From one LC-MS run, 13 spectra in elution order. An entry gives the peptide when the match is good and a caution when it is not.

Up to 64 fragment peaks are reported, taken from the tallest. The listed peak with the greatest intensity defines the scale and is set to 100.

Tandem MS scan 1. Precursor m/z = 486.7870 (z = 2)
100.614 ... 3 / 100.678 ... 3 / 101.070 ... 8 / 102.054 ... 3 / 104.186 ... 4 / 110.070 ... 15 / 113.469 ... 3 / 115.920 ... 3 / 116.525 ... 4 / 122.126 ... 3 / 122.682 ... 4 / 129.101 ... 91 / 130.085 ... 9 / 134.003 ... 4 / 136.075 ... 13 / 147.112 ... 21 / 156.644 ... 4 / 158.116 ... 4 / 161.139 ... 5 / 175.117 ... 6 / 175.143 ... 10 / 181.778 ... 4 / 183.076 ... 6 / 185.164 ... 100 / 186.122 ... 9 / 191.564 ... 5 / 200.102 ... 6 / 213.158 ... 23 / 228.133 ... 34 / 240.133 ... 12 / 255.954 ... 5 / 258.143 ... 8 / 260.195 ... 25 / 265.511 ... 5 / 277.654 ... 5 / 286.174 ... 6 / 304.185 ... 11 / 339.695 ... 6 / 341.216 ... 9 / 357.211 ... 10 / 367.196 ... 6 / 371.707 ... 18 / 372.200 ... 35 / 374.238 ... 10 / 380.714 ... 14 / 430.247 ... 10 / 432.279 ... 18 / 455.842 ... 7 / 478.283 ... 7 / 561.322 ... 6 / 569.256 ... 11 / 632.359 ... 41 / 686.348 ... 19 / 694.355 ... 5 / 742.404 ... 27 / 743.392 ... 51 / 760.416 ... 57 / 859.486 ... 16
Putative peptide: LVQAEK(+28.03)EK (low, 55%)
Ions assigned: 101.070 is Imm-Q, 102.054 is Imm-E, 129.101 is y1-H2O+, 130.085 is y1-NH3+, 147.112 is y1+, 185.164 is a2+, 200.102 is internal QA, 213.158 is b2+, 228.133 is internal VQ, 258.143 is y2-H2O+, 286.174 is internal EK(+28.03), 341.216 is b3+, 357.211 is internal AEK(+28.03), 371.707 is y6-H2O++, 372.200 is y6-NH3++, 380.714 is y6++, 430.247 is y7++, 432.279 is y3+, 561.322 is y4+, 632.359 is y5+, 742.404 is y6-H2O+, 743.392 is y6-NH3+, 760.416 is y6+, 859.486 is y7+

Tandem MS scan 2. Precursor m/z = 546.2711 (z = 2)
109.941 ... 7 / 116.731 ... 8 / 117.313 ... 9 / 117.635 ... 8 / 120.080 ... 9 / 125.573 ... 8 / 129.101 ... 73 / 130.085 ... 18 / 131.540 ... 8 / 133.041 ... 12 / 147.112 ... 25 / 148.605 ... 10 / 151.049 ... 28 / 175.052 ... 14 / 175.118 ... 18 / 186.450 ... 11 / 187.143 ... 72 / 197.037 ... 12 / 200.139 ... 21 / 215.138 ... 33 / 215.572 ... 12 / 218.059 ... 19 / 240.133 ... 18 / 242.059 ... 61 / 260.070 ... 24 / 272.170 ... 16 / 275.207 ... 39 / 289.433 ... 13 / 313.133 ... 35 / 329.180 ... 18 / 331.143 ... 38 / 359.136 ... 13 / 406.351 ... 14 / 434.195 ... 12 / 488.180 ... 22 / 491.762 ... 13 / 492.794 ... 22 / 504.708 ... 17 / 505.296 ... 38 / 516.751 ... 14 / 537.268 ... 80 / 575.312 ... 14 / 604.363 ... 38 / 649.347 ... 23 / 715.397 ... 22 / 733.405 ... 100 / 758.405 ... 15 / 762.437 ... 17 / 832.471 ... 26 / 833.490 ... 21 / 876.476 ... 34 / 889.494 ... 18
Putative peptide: (+42.01)-C(+57.02)GVEVTEKK (high, 90%)
Formula: C45H78N12O17S
Share of listed intensity explained: 52%
Bonds covered: 7 of 8
Source protein: DNA-directed RNA polymerase subunit beta' (rpoC, A5FIJ4)
Position in protein: 88-96
Protein's organism: Flavobacterium johnsoniae
Order not shown by the fragments: T6-E7
Ions assigned: 129.101 is y1-H2O+, 130.085 is y1-NH3+, 133.041 is Imm-C(cam), 147.112 is y1+, 175.052 is a1+, 242.059 is b2-H2O+, 260.070 is b2+, 275.207 is y2+, 331.143 is a3+, 359.136 is b3+, 488.180 is b4+, 505.296 is y4+, 537.268 is parent-H2O++, 604.363 is y5+, 715.397 is y6-H2O+, 733.405 is y6+, 832.471 is y7+, 889.494 is y8+

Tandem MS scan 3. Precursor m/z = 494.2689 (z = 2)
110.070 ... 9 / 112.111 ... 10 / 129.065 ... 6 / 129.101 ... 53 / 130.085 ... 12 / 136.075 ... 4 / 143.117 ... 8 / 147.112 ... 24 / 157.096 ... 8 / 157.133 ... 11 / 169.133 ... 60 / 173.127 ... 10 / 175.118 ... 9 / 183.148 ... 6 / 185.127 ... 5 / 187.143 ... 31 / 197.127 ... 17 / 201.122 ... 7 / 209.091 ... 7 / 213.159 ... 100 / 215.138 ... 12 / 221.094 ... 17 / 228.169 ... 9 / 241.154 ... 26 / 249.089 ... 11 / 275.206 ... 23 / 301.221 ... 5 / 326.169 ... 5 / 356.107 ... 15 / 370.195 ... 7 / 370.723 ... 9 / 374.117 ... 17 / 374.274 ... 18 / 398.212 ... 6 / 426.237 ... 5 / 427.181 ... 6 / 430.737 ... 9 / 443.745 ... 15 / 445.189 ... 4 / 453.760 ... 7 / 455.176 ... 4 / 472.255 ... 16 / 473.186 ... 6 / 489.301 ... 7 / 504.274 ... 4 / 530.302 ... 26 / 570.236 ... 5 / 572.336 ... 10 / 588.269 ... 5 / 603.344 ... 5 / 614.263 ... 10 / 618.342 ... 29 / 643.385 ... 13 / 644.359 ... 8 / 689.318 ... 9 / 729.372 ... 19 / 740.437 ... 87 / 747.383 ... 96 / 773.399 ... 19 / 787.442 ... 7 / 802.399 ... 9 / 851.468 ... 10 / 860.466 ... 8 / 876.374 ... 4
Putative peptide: (+26.02)-TLEEDVKK (moderate, 80%)
Ions assigned: 129.101 is y1-H2O+, 130.085 is y1-NH3+, 147.112 is y1+, 213.159 is a2+, 241.154 is b2+, 275.206 is y2+, 356.107 is internal EED-H2O, 370.195 is b3+, 374.117 is internal EED, 374.274 is y3+, 430.737 is y7++, 473.186 is internal EEDV, 489.301 is y4+, 614.263 is b5+, 618.342 is y5+, 729.372 is y6-H2O+, 747.383 is y6+, 860.466 is y7+

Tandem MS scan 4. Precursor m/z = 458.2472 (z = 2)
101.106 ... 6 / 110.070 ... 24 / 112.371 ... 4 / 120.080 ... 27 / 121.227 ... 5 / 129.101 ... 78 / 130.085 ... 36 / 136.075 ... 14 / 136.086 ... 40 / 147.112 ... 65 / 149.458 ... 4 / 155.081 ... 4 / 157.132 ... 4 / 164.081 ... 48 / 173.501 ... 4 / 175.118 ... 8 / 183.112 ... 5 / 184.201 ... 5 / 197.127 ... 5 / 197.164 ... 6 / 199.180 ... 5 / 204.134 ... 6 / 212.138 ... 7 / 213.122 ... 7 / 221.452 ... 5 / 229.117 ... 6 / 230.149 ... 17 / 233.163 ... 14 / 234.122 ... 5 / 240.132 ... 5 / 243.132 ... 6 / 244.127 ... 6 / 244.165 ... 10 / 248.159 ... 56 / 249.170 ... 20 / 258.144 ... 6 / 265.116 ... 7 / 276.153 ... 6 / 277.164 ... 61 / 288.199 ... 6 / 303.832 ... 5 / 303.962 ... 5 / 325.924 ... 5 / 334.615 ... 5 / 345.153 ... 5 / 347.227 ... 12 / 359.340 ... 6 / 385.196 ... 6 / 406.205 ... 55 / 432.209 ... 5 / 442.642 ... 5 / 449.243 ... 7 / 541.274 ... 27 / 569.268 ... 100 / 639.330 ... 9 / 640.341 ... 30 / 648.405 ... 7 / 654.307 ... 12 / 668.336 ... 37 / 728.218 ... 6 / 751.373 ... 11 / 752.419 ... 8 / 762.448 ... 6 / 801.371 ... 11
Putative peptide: (+26.02)-HLEYVTK (high, 90%)
Share of listed intensity explained: 74%
Bonds covered: 6 of 6
Source protein: Methyltransferase type 11 (Fjoh_4631, A5FAZ6)
Position in protein: 143-149
Protein's organism: Flavobacterium johnsoniae
Order not shown by the fragments: none
Ions assigned: 101.106 is Imm-K, 110.070 is Imm-H, 129.101 is y1-H2O+, 130.085 is y1-NH3+, 136.075 is Imm-Y, 136.086 is a1+, 147.112 is y1+, 164.081 is b1+, 230.149 is y2-H2O+, 243.132 is internal LE, 248.159 is y2+, 249.170 is a2+, 277.164 is b2+, 347.227 is y3+, 385.196 is b6++, 406.205 is b3+, 449.243 is parent-H2O++, 541.274 is a4+, 569.268 is b4+, 639.330 is y5+, 640.341 is a5+, 668.336 is b5+, 751.373 is b6-H2O+, 752.419 is y6+

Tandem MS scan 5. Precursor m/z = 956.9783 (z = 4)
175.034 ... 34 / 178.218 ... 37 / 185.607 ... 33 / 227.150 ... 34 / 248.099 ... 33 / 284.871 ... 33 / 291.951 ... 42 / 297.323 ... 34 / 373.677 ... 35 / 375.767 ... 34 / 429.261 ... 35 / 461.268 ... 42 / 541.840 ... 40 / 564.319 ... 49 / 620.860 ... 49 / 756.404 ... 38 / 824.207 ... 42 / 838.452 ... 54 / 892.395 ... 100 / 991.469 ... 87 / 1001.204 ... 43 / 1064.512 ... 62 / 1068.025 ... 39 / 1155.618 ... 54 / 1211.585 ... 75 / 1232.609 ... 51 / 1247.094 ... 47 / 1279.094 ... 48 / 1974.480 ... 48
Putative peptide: ADGNRKPVIGFIAGETAPAGRTM(+15.99)GHAGAIVGGSDDTAAAK selected as M+1 (low, 55%)
Ions assigned: 461.268 is y5+, 838.452 is b8+, 892.395 is y10+, 991.469 is y11+, 1155.618 is b11+, 1232.609 is y14+

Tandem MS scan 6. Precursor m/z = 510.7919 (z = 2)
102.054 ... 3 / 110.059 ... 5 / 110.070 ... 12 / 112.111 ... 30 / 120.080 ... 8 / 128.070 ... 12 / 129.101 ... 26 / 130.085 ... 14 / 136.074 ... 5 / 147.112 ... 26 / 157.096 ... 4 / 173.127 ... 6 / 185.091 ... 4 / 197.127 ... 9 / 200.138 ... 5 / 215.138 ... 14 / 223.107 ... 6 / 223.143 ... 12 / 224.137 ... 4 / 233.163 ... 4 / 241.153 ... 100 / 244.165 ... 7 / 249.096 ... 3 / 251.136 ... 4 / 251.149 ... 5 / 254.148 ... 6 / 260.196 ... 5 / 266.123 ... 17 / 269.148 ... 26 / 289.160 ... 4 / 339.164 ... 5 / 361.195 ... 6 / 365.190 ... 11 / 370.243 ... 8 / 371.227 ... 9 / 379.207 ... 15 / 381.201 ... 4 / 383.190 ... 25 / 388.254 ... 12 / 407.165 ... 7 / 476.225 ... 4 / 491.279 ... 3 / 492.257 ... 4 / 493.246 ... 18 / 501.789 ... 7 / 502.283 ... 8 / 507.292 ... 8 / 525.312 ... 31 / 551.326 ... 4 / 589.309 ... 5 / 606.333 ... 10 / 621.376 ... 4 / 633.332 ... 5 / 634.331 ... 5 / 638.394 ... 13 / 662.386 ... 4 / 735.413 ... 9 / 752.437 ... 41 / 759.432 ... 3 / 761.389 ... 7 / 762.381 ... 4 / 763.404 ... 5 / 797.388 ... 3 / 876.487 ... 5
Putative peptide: (+26.02)-ELNLHQIK (high, 90%)
Share of listed intensity explained: 68%
Bonds covered: 6 of 7
Source protein: Peptidase family U32 (Fjoh_1744, A5FJ37)
Position in protein: 140-147
Protein's organism: Flavobacterium johnsoniae
Order not shown by the fragments: E1-L2
Ions assigned: 102.054 is Imm-E, 110.070 is Imm-H, 128.070 is a1+, 129.101 is y1-H2O+, 130.085 is y1-NH3+, 147.112 is y1+, 241.153 is a2+, 251.136 is b2-H2O+, 251.149 is internal LH, 260.196 is y2+, 266.123 is internal HQ, 269.148 is b2+, 365.190 is internal NLH, 370.243 is y3-H2O+, 371.227 is y3-NH3+, 379.207 is internal LHQ, 381.201 is b6++, 383.190 is b3+, 388.254 is y3+, 493.246 is internal NLHQ, 501.789 is parent-H2O++, 502.283 is parent-NH3++, 525.312 is y4+, 633.332 is b5+, 638.394 is y5+, 735.413 is y6-NH3+, 752.437 is y6+, 761.389 is b6+

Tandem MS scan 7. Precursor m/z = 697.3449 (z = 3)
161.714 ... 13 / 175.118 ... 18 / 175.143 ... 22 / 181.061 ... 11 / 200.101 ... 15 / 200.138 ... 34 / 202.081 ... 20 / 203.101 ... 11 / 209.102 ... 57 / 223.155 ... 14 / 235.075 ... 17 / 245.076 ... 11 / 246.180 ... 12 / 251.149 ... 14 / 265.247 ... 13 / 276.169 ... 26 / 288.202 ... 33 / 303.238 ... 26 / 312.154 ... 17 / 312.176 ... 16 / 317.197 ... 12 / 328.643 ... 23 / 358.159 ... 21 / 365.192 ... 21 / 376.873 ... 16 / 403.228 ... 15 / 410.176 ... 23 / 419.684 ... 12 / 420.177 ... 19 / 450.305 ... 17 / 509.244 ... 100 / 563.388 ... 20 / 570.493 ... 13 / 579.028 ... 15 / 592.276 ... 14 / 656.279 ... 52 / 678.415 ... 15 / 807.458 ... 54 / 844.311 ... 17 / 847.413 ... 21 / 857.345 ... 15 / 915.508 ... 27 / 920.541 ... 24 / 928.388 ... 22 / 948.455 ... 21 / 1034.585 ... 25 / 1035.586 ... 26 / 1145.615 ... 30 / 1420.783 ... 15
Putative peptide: HASNVM(+15.99)NSAQNIEDIFKK(+28.03) (moderate, 65%) or HASNVM(+15.99)NSAQNIEDIFK(+28.03)K (very low, 25%)
The peaks do not settle the modification site.
Source protein: Aldehyde dehydrogenase (Fjoh_4244, A5FC19)
Position in protein: 154-171
Protein's organism: Flavobacterium johnsoniae
Ions assigned, assuming the first: 175.143 is y1+, 200.101 is internal AQ, 202.081 is internal SN, 209.102 is b2+, 245.076 is internal ED, 276.169 is internal FK, 303.238 is y2+, 328.643 is b6++, 358.159 is internal IED, 410.176 is b4+, 420.177 is b8-H2O++, 450.305 is y3+, 509.244 is b5+, 563.388 is y4+, 592.276 is b6-CH4SO+, 656.279 is b6+, 678.415 is y5+, 807.458 is y6+, 857.345 is b8+, 920.541 is y7+, 928.388 is b9+, 1034.585 is y8+, 1035.586 is y8+ isotope, 1145.615 is y9-NH3+

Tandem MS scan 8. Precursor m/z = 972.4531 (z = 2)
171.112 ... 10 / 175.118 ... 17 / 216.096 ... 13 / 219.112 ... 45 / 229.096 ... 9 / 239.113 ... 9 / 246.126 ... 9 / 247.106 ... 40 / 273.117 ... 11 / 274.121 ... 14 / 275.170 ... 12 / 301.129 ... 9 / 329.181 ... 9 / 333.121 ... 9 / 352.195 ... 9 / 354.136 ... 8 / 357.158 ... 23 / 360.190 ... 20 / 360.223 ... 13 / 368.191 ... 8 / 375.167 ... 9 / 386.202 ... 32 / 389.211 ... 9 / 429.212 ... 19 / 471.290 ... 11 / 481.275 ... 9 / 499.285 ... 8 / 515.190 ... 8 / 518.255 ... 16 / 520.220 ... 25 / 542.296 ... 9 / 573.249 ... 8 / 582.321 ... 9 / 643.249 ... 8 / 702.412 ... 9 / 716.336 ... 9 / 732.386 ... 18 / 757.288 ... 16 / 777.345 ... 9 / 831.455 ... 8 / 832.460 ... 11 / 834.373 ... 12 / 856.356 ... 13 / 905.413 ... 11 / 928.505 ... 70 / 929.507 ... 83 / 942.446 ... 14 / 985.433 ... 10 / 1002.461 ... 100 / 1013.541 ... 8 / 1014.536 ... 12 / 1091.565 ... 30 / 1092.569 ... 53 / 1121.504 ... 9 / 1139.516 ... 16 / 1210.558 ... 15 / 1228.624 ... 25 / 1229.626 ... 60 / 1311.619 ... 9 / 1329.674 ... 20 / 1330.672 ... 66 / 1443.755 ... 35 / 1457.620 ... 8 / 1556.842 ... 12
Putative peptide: (+42.01)-GFIC(+57.02)LTAHPAGC(+57.02)EQNVK (high, 85%)
Formula: C83H130N24O26S2
Share of listed intensity explained: 32%
Bonds covered: 9 of 16
Source protein: Enoyl-[acyl-carrier-protein] reductase [NADH] (fabV, A5FE91)
Position in protein: 9-25
Protein's organism: Flavobacterium johnsoniae
Order not shown by the fragments: G1-F2, L5-T6, G11-Q14, N15-K17
Ions assigned: 219.112 is a2+, 229.096 is b2-H2O+, 247.106 is b2+, 357.158 is internal C(+57.02)LT-H2O, 360.190 is b3+, 360.223 is y3+, 375.167 is internal C(+57.02)LT, 515.190 is internal PAGC(+57.02)E, 520.220 is b4+, 643.249 is internal PAGC(+57.02)EQ, 716.336 is b6-H2O+, 834.373 is y7+, 905.413 is y8+, 942.446 is b8+, 985.433 is y9-NH3+, 1002.461 is y9+, 1121.504 is y10-H2O+, 1139.516 is y10+, 1210.558 is y11+

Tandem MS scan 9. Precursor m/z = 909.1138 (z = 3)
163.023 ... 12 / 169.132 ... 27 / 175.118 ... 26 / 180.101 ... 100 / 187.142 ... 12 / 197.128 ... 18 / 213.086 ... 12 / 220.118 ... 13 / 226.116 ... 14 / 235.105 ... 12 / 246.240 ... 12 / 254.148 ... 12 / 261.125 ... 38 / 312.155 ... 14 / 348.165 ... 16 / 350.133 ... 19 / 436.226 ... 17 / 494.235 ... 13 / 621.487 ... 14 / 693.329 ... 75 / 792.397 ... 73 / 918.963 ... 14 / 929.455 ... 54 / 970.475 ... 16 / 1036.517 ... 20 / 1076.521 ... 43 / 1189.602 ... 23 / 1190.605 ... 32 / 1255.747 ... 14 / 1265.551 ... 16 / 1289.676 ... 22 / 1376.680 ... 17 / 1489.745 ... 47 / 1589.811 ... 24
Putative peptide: LM(+15.99)IDYAFQHVNSVLFHVGAENFR selected as M+2 (high, 90%)
Formula: C125H183N33O34S
Share of listed intensity explained: 57%
Bonds covered: 10 of 22
Source protein: N-acetyltransferase domain-containing protein (Fjoh_4701, A5FAR4)
Position in protein: 116-138
Protein's organism: Flavobacterium johnsoniae
Order not shown by the fragments: L1-M2, I3-Y5, A6-V10, N11-V13, G18-E20, N21-F22
Ions assigned: 175.118 is y1+, 197.128 is b2-CH4SO+, 235.105 is internal YA, 261.125 is b2+, 350.133 is internal DYA, 436.226 is y3+, 693.329 is y6+, 792.397 is y7+, 918.963 is y16-NH3++, 929.455 is y8+, 1036.517 is y18++, 1076.521 is y9+, 1189.602 is y10+, 1190.605 is y10+ isotope, 1489.745 is y13+

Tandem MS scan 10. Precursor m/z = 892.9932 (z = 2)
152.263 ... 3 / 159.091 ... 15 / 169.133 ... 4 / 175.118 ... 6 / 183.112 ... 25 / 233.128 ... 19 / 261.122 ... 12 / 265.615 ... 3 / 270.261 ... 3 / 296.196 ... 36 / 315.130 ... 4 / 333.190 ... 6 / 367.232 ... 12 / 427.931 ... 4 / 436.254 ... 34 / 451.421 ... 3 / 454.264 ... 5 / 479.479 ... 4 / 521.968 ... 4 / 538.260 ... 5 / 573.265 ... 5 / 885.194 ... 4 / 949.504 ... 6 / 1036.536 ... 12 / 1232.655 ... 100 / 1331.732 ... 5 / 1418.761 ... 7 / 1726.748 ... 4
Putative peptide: (+26.02)-VGLASVPVSLNAIYAER (high, 90%)
Share of listed intensity explained: 72%
Bonds covered: 9 of 16
Source protein: RagB/SusD domain protein (Fjoh_1561, A5FJL9)
Position in protein: 440-456
Protein's organism: Flavobacterium johnsoniae
Order not shown by the fragments: V1-G2, P7-V8, L10-I13, Y14-E16
Ions assigned: 175.118 is y1+, 183.112 is b2+, 296.196 is b3+, 367.232 is b4+, 436.254 is b5-H2O+, 454.264 is b5+, 538.260 is y4+, 949.504 is y8+, 1036.536 is y9+, 1232.655 is y11+, 1331.732 is y12+, 1418.761 is y13+

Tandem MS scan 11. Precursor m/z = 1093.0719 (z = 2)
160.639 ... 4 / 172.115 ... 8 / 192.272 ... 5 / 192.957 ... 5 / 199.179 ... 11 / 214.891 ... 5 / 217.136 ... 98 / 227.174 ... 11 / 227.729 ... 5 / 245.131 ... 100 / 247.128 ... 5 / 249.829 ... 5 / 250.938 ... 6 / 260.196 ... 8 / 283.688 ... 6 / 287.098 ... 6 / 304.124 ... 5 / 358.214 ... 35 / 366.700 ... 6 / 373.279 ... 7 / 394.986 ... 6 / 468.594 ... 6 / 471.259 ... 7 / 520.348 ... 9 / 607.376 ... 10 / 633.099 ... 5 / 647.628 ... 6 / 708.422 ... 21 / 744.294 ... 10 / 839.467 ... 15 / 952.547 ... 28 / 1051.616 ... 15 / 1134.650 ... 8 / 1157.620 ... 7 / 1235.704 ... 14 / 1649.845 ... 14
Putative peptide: MILLN(+0.98)GNQTM(+15.99)VLMTSFLLK selected as M+1 (moderate, 75%) or MILLNGN(+0.98)QTM(+15.99)VLMTSFLLK selected as M+1 (very low, 10%)
Source protein: Phosphoglucomutase/phosphomannomutase alpha/beta/alpha domain I (Fjoh_0112, A5FNR5)
Position in protein: 318-336
Protein's organism: Flavobacterium johnsoniae
Ions assigned, assuming the first: 199.179 is internal IL-CO, 217.136 is a2+, 227.174 is internal IL, 245.131 is b2+, 260.196 is y2+, 287.098 is internal N(+0.98)GN, 358.214 is b3+, 373.279 is y3+, 520.348 is y4+, 607.376 is y5+, 708.422 is y6+, 839.467 is y7+, 952.547 is y8+, 1051.616 is y9+, 1134.650 is y10-CH4SO+, 1235.704 is y11-CH4SO+, 1649.845 is y15-CH4SO+

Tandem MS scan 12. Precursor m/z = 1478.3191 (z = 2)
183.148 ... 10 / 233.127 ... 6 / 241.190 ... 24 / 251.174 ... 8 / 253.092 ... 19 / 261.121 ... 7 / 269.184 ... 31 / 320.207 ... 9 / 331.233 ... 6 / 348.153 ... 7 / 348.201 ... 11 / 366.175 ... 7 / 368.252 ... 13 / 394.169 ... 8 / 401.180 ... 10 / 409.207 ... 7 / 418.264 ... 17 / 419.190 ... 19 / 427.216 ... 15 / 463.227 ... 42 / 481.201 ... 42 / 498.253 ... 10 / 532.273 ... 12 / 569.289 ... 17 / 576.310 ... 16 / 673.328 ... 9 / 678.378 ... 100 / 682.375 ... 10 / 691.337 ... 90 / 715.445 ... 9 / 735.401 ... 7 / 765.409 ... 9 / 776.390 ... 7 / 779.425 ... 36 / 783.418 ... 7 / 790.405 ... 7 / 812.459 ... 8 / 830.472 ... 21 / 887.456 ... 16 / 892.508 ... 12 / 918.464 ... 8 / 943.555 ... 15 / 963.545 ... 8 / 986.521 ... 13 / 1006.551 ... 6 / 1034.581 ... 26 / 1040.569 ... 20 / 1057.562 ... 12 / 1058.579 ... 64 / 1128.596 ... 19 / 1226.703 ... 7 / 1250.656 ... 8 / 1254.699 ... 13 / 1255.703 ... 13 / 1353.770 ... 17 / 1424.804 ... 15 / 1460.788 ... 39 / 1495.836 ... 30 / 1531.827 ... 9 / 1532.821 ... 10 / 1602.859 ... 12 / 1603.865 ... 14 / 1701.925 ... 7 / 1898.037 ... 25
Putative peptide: (+42.01)-LLVPIHDLDPVVAAPLTDAALTPYSAIK (moderate, 75%)
Ions assigned: 233.127 is internal PY-CO, 241.190 is a2+, 251.174 is b2-H2O+, 253.092 is internal HD, 261.121 is internal PY, 269.184 is b2+, 331.233 is y3+, 348.153 is internal PYS, 348.201 is internal PIH, 366.175 is internal IHD, 368.252 is b3+, 418.264 is y4+, 419.190 is internal PYSA, 427.216 is internal PLTD, 463.227 is internal PIHD, 481.201 is internal HDLD, 498.253 is internal PLTDA, 532.273 is internal PYSAI, 569.289 is internal PLTDAA, 576.310 is internal PIHDL, 678.378 is y6+, 691.337 is internal PIHDLD, 715.445 is b6+, 779.425 is y7+, 812.459 is b7-H2O+, 830.472 is b7+, 892.508 is y8+, 943.555 is b8+, 963.545 is y9+, 1034.581 is y10+, 1040.569 is b9-H2O+, 1058.579 is b9+, 1226.703 is a11+, 1250.656 is y12+, 1254.699 is b11+, 1255.703 is b11+ isotope, 1353.770 is b12+, 1424.804 is b13+, 1460.788 is y14+, 1495.836 is b14+, 1531.827 is y15+, 1532.821 is y15+ isotope, 1602.859 is y16+, 1603.865 is y16+ isotope, 1701.925 is y17+, 1898.037 is y19+

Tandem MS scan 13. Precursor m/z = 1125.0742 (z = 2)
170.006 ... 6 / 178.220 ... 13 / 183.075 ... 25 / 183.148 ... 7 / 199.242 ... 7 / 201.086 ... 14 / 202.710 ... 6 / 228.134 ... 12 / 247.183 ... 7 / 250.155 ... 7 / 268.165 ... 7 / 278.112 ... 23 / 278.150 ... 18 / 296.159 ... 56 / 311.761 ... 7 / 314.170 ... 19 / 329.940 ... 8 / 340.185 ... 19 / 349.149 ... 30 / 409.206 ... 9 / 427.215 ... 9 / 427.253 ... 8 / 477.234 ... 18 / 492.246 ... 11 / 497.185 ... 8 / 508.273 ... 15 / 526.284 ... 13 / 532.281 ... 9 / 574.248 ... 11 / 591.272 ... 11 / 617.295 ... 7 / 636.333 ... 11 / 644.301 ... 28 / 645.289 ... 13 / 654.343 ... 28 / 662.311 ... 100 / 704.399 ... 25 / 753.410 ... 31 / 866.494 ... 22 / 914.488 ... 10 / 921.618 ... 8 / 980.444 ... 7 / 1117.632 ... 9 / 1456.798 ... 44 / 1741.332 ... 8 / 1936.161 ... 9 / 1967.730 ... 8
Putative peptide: (+42.01)-ASIYNAMPIESVQVLVDVMK (moderate, 80%)
Ions assigned: 183.075 is b2-H2O+, 201.086 is b2+, 228.134 is internal VQ, 278.112 is internal YN, 278.150 is y2+, 296.159 is b3-H2O+, 314.170 is b3+, 340.185 is internal PIE, 349.149 is internal YNA, 427.215 is internal PIES, 427.253 is internal VLVD, 477.234 is b4+, 492.246 is y4+, 526.284 is internal PIESV, 574.248 is b5-NH3+, 591.272 is b5+, 644.301 is b6-H2O+, 645.289 is b6-NH3+, 654.343 is internal PIESVQ, 662.311 is b6+, 704.399 is y6+, 914.488 is y8-NH3+, 1117.632 is y10+, 1456.798 is y13+

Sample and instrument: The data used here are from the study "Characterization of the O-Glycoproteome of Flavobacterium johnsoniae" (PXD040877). Sampled organism(s): Flavobacterium johnsoniae UW101. Cells fractionated into membrane, soluble and culture fluid; SDS-PAGE, 12 gel bands excised, in-gel trypsin digestion; label-free LC-MS/MS on Orbitrap Fusion Lumos. Conditions of this sample: strain: UW101; material: soluble fraction; extract: SDS-PAGE gel bands, trypsin digest. Digestion was done with trypsin. Source instrument: Orbitrap Fusion Lumos.